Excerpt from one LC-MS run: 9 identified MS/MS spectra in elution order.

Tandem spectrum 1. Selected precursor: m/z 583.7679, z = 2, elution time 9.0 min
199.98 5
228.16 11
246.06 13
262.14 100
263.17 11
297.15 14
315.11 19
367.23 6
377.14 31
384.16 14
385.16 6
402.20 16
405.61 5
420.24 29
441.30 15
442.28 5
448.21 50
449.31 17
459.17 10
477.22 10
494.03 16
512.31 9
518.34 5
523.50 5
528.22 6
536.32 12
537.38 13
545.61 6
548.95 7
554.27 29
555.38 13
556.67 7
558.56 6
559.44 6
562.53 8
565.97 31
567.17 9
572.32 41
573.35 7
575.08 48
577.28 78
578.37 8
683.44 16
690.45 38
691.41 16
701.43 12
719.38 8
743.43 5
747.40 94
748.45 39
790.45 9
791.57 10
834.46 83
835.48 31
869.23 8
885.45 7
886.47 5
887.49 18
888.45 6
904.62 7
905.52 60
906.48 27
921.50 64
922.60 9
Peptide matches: {"SGTSSGLQ[Deamidated]AN[Deamidated]SR": "99%"}
Calculated mass: 1165.5211 Da | Mass error: +0.1 ppm | From protein: Caprin family member 2 (Caprin2, A0ABK0M449) | Position in protein: 919-930 | Observed mass: 1165.521 Da | Residues the ladder does not order: S1-T3, S11-R12
Annotation:
mz,ion
228.16,b3-H2O
246.06,b3
262.14,y2
315.11,b4-H2O
377.14,y3
402.20,b5-H2O
420.24,b5
448.21,y4
449.31,y4 iso1
459.17,b6-H2O
477.22,b6
572.32,b7-H2O
573.35,b7-H2O iso1
575.08,p-H2O^2+
577.28,y5
578.37,y5 iso1
690.45,y6
691.41,y6 iso1
701.43,b8-H2O
719.38,b8
747.40,y7
748.45,y7 iso1
790.45,b9
834.46,y8
835.48,y8 iso1
887.49,b10-H2O
905.52,b10
906.48,b10 iso1
921.50,y9
922.60,y9 iso1

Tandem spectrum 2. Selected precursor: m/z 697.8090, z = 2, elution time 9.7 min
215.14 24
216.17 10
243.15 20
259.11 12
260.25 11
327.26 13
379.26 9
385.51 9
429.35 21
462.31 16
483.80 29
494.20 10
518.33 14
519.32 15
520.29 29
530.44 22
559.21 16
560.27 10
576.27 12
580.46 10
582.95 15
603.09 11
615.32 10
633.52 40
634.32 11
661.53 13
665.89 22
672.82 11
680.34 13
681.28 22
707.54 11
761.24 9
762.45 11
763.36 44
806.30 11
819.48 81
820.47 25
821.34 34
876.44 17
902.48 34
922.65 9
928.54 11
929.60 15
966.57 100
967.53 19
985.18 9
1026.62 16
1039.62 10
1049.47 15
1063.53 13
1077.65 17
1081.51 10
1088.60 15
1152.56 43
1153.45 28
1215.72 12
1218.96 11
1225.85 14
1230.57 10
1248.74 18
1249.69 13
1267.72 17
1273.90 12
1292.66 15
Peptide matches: {"LEGQ[Deamidated]M[Oxidation]GEDGNSIK": "85%", "LEGQM[Oxidation]GEDGN[Deamidated]SIK": "10%"}
Calculated mass: 1393.6031 Da | Mass error: +0.2 ppm | From protein: Neural cell adhesion molecule 1 (Ncam1, P13596) | Position in protein: 617-629 | Observed mass: 1393.603 Da | Residues the ladder does not order: L1-E2, G3-Q4, G6-E7, G9-I12
Annotation under the best match:
mz,ion
215.14,a2
243.15,b2
429.35,b4
518.33,y5
559.21,b5-NH3
576.27,b5
615.32,b6-H2O or y6-H2O
633.52,y6
634.32,y6 iso1
762.45,y7 or b7
819.48,y8
820.47,y8 iso1
966.57,y9
967.53,y9 iso1
1152.56,y11
1153.45,y11 iso1
1230.57,b12-H2O
1248.74,b12
1249.69,b12 iso1

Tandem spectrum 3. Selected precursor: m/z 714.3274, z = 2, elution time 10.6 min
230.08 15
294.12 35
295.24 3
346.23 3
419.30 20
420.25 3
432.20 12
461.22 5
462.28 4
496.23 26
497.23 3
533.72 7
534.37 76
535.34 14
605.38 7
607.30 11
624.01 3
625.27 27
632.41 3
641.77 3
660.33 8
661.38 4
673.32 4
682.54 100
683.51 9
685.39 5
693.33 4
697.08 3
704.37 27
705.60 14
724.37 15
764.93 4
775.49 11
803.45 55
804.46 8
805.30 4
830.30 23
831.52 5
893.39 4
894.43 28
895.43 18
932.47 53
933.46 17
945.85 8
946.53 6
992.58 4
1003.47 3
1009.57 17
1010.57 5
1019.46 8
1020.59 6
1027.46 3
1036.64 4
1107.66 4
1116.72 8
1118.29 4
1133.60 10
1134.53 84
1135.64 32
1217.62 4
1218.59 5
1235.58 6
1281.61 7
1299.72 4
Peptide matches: {"RFDDAVVQ[Deamidated]SDM[Oxidation]K": "99%"}
Calculated mass: 1426.6398 Da | Mass error: +0.3 ppm | Observed mass: 1426.640 Da | Residues the ladder does not order: R1-D3
Annotation:
mz,ion
294.12,y2
419.30,b3
420.25,b3 iso1
496.23,y4
497.23,y4 iso1
534.37,b4
535.34,b4 iso1
605.38,b5
607.30,y5-H2O
625.27,y5
704.37,b6
724.37,y6
803.45,b7
804.46,b7 iso1
894.43,y8
895.43,y8 iso1
932.47,b8
933.46,b8 iso1
1009.57,y9
1010.57,y9 iso1
1019.46,b9
1020.59,b9 iso1
1134.53,b10
1135.64,b10 iso1
1281.61,b11

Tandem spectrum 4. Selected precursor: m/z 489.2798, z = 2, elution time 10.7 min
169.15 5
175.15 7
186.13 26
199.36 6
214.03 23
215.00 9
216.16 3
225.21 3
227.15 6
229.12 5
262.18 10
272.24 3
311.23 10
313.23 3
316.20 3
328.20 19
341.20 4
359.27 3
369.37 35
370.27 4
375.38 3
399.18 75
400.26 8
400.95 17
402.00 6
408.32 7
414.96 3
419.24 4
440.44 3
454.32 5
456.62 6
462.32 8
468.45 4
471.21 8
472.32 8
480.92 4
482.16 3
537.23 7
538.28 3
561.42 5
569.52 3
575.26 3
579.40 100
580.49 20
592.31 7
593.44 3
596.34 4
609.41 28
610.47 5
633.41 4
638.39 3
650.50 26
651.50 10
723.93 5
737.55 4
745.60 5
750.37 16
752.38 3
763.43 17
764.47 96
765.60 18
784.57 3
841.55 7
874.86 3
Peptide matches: {"NVNAPLPPR": "99%"}
Calculated mass: 976.5454 Da | Mass error: -0.4 ppm | From protein: Caprin family member 2 (Caprin2, A0ABK0M449) | Position in protein: 760-768 | Observed mass: 976.545 Da | Termini: one end was not made by the enzyme | Residues the ladder does not order: N1-V2, P5-L6
Annotation:
mz,ion
175.15,y1
186.13,a2
214.03,b2
272.24,y2
311.23,b3-NH3
328.20,b3
369.37,y3
370.27,y3 iso1
399.18,b4
400.26,b4 iso1
561.42,y5-H2O
579.40,y5
580.49,y5 iso1
592.31,b6-NH3
593.44,b6-NH3 iso1
609.41,b6
610.47,b6 iso1
633.41,y6-NH3
650.50,y6
651.50,y6 iso1
764.47,y7
765.60,y7 iso1

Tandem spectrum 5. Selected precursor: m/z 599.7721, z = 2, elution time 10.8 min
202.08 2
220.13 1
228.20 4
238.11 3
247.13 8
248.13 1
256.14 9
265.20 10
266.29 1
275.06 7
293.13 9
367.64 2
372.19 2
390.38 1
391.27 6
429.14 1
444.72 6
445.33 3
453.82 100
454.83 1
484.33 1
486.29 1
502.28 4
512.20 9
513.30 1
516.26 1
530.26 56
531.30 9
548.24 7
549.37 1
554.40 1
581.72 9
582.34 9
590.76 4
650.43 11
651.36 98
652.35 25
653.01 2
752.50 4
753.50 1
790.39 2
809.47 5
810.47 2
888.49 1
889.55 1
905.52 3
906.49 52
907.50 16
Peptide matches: {"EYPGTPYSQ[Deamidated]R": "98%"}
Calculated mass: 1197.5302 Da | Mass error: -0.5 ppm | From protein: Caprin family member 2 (Caprin2, A0ABK0M449) | Position in protein: 900-909 | Observed mass: 1197.530 Da | Residues the ladder does not order: E1-Y2, P6-Y7, S8-R10
Annotation:
mz,ion
265.20,a2
275.06,b2-H2O
293.13,b2
391.27,y3
444.72,y8-H2O^2+
453.82,y8^2+
530.26,b5-H2O
531.30,b5-H2O iso1
548.24,b5
549.37,b5 iso1
590.76,p-H2O^2+
651.36,y5
652.35,y5 iso1
752.50,y6
753.50,y6 iso1
790.39,b7-H2O
809.47,y7
810.47,y7 iso1
906.49,y8
907.50,y8 iso1

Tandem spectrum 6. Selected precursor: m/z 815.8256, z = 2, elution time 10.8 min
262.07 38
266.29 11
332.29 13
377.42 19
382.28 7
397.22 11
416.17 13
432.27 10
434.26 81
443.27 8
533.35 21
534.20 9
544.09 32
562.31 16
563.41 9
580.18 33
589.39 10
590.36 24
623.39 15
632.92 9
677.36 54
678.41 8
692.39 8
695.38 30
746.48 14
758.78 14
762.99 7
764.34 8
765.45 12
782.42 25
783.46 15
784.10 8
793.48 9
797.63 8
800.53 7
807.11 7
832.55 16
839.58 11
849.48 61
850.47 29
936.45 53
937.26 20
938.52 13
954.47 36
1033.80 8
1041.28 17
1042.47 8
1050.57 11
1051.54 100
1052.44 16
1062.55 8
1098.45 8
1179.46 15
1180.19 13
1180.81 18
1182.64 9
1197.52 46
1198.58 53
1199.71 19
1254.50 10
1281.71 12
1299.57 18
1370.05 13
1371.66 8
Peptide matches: {"DSETFN[Deamidated]SGDSGVGDSR": "99%"}
Calculated mass: 1629.6391 Da | Mass error: -1.5 ppm | From protein: Caprin family member 2 (Caprin2, A0ABK0M449) | Position in protein: 945-960 | Observed mass: 1629.637 Da | Residues the ladder does not order: D1-E3, G8-D9, S15-R16
Annotation:
mz,ion
262.07,y2
332.29,b3
377.42,y3
434.26,y4
533.35,y5
534.20,y5 iso1
562.31,b5-H2O
580.18,b5
590.36,y6
677.36,y7
695.38,b6
764.34,b7-H2O
765.45,b7-NH3
782.42,b7
783.46,b7 iso1
807.11,p-H2O^2+
849.48,y9
850.47,y9 iso1
936.45,y10
937.26,y10 iso1
954.47,b9
1041.28,b10
1042.47,b10 iso1
1051.54,y11
1052.44,y11 iso1
1098.45,b11
1179.46,b12-H2O
1197.52,b12
1198.58,y12
1199.71,y12 iso1
1254.50,b13
1299.57,y13

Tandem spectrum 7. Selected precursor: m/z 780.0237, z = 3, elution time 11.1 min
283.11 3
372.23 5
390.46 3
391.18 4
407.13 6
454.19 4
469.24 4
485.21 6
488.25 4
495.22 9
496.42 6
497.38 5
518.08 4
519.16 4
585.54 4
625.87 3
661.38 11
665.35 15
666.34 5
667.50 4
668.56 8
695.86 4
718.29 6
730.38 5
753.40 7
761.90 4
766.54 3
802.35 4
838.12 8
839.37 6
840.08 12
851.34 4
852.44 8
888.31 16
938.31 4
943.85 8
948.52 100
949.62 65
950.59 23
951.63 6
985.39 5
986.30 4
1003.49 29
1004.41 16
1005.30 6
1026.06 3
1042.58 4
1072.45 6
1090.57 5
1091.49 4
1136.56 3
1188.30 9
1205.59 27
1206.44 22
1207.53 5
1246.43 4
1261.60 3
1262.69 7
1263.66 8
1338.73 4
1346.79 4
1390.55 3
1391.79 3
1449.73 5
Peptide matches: {"N[Deamidated]SSYAHGGLDSN[Deamidated]GKPADAVYGQK": "90%"}
Calculated mass: 2337.0509 Da | Mass error: -0.7 ppm | From protein: Ras GTPase-activating protein-binding protein 1 (G3bp1, D3ZYS7) | Position in protein: 37-59 | Observed mass: 2337.049 Da | Residues the ladder does not order: N1-H6, G8-L9, A16-D17, A18-V19, Y20-K23
Annotation:
mz,ion
495.22,y4
661.38,b6
665.35,y6
666.34,y6 iso1
668.56,y13^2+
695.86,b14^2+
718.29,b7
851.34,y8
888.31,b9
948.52,y9
949.62,y9 iso1
985.39,b10-H2O
986.30,b10-H2O iso1
1003.49,b10
1004.41,b10 iso1
1072.45,b11-H2O
1090.57,b11
1091.49,b11 iso1
1205.59,b12
1206.44,b12 iso1
1262.69,b13
1390.55,b14

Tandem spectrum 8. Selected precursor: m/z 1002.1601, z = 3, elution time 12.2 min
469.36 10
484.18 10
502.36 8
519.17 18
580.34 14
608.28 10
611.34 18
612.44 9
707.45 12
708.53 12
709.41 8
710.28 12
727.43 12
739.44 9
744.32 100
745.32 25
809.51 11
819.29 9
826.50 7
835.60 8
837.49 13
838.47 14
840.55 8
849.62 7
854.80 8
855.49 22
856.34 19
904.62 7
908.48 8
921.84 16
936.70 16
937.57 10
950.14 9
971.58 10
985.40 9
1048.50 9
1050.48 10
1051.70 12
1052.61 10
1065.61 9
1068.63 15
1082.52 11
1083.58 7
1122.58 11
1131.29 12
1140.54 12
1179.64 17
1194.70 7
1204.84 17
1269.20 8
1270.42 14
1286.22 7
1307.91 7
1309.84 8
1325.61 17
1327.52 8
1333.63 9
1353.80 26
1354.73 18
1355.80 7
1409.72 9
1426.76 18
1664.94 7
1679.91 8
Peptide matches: {"VGSPQEEQNVQETPKPWVVQPQKEQD": "99%"}
Calculated mass: 3003.4574 Da | Mass error: +0.4 ppm | From protein: Caprin family member 2 (Caprin2, A0ABK0M449) | Position in protein: 479-504 | Observed mass: 3003.458 Da | Termini: one end was not made by the enzyme | Residues the ladder does not order: V1-Q5, N9-V10, Q11-E12, P14-K15, P16-V18, V19-Q20, P21-K23, E24-D26
Annotation:
mz,ion
469.36,b5
502.36,y4-NH3
580.34,b6-H2O
727.43,b7
744.32,y6
745.32,y6 iso1
826.50,b15^2+
837.49,b8-H2O
838.47,b8-NH3
840.55,y14^2+
855.49,b8
971.58,y8
1068.63,b10
1131.29,b20^2+
1179.64,b21^2+ or b11-NH3
1307.91,b23^2+
1325.61,b12
1353.80,y11
1354.73,y11 iso1
1409.72,b13-NH3
1426.76,b13
1679.91,y14

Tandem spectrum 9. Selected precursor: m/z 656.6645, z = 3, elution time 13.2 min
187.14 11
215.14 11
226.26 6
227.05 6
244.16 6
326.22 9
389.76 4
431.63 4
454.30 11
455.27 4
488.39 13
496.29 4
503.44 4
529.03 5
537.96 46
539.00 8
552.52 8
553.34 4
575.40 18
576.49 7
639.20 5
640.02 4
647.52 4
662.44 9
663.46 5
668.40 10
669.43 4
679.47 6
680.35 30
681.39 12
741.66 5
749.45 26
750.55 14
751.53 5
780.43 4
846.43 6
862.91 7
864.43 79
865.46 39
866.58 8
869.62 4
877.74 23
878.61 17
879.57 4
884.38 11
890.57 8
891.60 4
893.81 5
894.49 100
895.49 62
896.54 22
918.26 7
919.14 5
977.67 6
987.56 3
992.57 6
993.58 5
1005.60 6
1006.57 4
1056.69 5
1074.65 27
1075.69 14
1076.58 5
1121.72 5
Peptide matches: {"DVPKPMPQ[Deamidated]PIDSSSPFPK": "95%"}
Calculated mass: 1966.9710 Da | Mass error: +0.3 ppm | From protein: Caprin family member 2 (Caprin2, A0ABK0M449) | Position in protein: 592-609 | Observed mass: 1966.972 Da | Residues the ladder does not order: D1-V2, P3-M6, P7-Q8, P15-F16, P17-K18
Annotation:
mz,ion
187.14,a2
215.14,b2
226.26,y2-H2O
244.16,y2
488.39,y4
496.29,b9^2+
537.96,y10^2+
575.40,y5
576.49,y5 iso1
662.44,y6
663.46,y6 iso1
668.40,b6
669.43,b6 iso1
749.45,y7
750.55,y7 iso1
846.43,y8-H2O
862.91,b16^2+
864.43,y8
865.46,y8 iso1
877.74,y16^2+
894.49,b8
895.49,b8 iso1
977.67,y9
1074.65,y10
1075.69,y10 iso1

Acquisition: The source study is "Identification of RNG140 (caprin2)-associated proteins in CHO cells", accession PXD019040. The sample analysed here came from Rattus norvegicus. The study looks for proteins that associate with the RNA-binding protein RNG140 (caprin2), which is involved in translational regulation. CHO cells stably expressing GFP or RNG140-GFP were immunoprecipitated with anti-GFP, and the co-precipitated proteins were identified by mass spectrometry. The digest was prepared with trypsin. What were the spectra measured on? LTQ Orbitrap Elite. Fragment tolerance: 0.5 m/z.